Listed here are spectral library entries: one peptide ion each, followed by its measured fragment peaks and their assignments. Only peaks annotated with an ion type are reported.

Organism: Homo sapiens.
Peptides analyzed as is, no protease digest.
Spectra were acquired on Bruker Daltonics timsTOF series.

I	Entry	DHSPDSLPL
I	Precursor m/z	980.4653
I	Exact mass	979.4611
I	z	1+
mass Height assignment
300.115 4 internal SPD
340.118 15 b3
387.146 6 internal SPDS
413.198 14 internal PDSL
552.204 33 b5
621.217 22 b6-H2O
639.231 29 b6
641.348 42 y6
710.367 9 y7-H2O
724.321 27 a7
734.303 100 b7-H2O
752.318 96 b7
962.464 28 parent-H2O
963.444 7 parent-NH3
END
Reliability: 0.99

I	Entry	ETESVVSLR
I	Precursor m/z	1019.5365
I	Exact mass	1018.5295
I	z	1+
mass Height assignment
375.227 5 y3
457.269 9 y4-NH3
528.225 9 b5-H2O
546.241 11 b5
627.290 7 b6-H2O
645.298 9 b6
660.393 25 y6
714.308 4 b7-H2O
771.426 4 y7-H2O
789.450 6 y7
1001.519 100 parent-H2O
END
Reliability: 0.99